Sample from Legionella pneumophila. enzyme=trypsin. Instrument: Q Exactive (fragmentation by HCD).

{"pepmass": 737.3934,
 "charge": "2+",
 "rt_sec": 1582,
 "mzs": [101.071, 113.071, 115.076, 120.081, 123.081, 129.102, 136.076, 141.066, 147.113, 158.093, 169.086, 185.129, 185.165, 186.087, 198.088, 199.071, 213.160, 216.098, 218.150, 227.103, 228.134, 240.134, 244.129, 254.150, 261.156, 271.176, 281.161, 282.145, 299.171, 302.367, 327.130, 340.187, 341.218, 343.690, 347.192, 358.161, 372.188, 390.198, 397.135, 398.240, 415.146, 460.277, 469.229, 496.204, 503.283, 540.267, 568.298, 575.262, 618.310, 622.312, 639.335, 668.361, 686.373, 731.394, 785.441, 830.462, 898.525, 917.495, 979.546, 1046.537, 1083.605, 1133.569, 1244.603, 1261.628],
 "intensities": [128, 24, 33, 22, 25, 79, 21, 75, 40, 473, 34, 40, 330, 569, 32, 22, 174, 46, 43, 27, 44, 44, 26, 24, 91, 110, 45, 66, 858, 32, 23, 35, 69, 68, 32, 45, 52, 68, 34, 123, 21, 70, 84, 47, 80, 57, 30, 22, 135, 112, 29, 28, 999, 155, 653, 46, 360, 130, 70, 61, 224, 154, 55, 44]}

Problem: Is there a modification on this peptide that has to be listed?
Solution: The answer is no.

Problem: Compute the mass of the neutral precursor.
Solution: A neutral mass of 1472.772 Da follows from (m/z − 1.00728) × 2.

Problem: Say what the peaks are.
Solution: 147.11 y1, 261.16 y2, 390.20 y3, 503.28 y4, 618.31 y5, 731.39 y6, 830.46 y7, 917.50 y8, 1046.54 y9, 1133.57 y10, 1261.63 y11, 213.16 b2, 341.22 b3, 129.10 y1-H2O, 244.13 y2-NH3, 372.19 y3-H2O, 1244.60 y11-NH3, 622.31 y11-H2O++, 540.27 b5-NH3, 185.17 a2, 358.16 int DIE, 101.07 Imm-Q

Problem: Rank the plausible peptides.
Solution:
- LVQSESVIDIENK (almost certain)

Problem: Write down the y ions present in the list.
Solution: y1, y2, y3, y4, y5, y6, y7, y8, y9, y10 and y11.

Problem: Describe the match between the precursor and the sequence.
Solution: We calculate m/z 737.3934, so the error is 0.0 ppm.

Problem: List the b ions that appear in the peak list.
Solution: b2 and b3.

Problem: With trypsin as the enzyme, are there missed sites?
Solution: Zero missed sites.